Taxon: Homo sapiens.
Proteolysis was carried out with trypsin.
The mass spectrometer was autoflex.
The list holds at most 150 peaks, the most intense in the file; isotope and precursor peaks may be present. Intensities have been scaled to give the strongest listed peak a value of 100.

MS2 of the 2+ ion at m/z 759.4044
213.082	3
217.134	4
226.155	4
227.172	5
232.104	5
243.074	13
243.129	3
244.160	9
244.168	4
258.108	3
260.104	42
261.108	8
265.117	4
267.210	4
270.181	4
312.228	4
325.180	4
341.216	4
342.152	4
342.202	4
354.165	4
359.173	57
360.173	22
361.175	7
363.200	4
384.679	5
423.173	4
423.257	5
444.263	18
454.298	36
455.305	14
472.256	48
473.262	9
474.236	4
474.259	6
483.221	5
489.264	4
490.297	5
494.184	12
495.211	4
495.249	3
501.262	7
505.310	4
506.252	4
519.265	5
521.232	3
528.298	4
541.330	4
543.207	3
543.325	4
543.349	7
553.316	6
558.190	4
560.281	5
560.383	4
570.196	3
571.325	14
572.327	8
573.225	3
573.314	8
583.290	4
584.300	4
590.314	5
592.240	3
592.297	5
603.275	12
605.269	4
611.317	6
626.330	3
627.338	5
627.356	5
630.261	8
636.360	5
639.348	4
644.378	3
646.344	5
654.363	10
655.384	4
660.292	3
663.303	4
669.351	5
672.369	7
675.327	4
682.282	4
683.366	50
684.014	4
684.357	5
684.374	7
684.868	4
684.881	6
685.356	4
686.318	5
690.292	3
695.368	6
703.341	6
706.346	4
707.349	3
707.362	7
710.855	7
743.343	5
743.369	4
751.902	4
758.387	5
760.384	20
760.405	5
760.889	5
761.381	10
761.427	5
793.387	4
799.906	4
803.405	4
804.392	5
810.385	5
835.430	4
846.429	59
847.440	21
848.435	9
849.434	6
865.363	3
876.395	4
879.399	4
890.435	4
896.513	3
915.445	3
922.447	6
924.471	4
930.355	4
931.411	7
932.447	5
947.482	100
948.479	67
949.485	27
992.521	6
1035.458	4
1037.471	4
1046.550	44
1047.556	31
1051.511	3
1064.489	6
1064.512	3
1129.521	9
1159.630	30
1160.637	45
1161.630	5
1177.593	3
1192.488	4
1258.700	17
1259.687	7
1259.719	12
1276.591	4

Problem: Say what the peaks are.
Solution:
244.168  y2
454.298  y4
683.366  y7
846.429  y8
947.482  y9
474.236  y9^2
1046.550  y10
1159.630  y11
1258.700  y12
260.104  b2
359.173  b3
472.256  b4
571.325  b5
672.369  b6
835.430  b7
1064.489  b10
226.155  y2-H2O
243.074  b2-NH3
342.152  b3-NH3
553.316  b5-H2O
654.363  b6-H2O
932.447  b9-NH3
444.263  a4
543.325  a5
644.378  a6
265.117  internal TY
312.228  internal VLV
341.216  internal QVL
261.108  b2 iso1
360.173  b3 iso1
361.175  b3 iso2
455.305  y4 iso1
473.262  b4 iso1
572.327  b5 iso1
684.374  y7 iso1
948.479  y9 iso1
949.485  y9 iso2
1047.556  y10 iso1

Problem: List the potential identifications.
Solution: MQVLVTYGGDPIPK (prob. 0.99)

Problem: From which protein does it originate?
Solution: Filamin-B (FLNB, O75369), residues 918 to 931.

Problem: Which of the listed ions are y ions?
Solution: y2, y4, y7, y8, y9, y10, y11 and y12.

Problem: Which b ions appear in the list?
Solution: b2, b3, b4, b5, b6, b7 and b10.